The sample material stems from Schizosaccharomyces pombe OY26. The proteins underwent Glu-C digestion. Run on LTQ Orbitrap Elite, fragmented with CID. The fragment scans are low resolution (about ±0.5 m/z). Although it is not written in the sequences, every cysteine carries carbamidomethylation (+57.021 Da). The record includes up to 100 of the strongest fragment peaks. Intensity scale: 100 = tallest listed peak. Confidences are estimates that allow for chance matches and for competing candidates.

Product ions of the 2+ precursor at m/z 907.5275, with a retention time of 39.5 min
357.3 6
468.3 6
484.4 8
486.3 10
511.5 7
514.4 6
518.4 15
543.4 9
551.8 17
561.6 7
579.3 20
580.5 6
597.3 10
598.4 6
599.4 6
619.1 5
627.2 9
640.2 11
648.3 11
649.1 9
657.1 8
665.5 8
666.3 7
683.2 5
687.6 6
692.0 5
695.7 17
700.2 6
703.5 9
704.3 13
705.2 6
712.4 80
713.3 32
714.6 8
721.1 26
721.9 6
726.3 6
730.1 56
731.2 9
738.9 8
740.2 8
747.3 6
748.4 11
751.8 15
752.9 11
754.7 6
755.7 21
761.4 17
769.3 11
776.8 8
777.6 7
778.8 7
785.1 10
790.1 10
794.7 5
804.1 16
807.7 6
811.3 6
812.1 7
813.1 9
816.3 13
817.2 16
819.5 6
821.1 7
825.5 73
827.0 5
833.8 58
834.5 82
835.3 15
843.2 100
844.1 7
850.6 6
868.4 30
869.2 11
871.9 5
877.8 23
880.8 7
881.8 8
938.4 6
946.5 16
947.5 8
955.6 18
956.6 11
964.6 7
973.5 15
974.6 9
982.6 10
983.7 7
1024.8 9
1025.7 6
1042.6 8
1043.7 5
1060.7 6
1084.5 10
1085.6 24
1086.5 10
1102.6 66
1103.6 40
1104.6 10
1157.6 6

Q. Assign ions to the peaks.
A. 518.4 (y4), 703.5 (y6 +GK), 946.5 (y8 +RS), 1102.6 (y9 +R), 551.8 (y9++), 730.1 (y12++ +KID), 484.4 (b4), 597.3 (b5 +I), 712.4 (b6 +D), 868.4 (b7 +R), 1024.8 (b8 +R), 1085.6 (y9-NH3), 579.3 (b5-H2O), 713.3 (b6 isotope), 947.5 (y8 isotope), 1025.7 (b8 isotope), 1086.5 (y9-NH3 isotope), 1103.6 (y9 isotope)

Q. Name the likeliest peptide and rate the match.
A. {"LIEKIDRRSGKKIEE": 0.99}

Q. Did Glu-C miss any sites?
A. 2, on the C-terminal side of E3 and E14.

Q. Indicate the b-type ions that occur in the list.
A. b4, b5, b6, b7 and b8.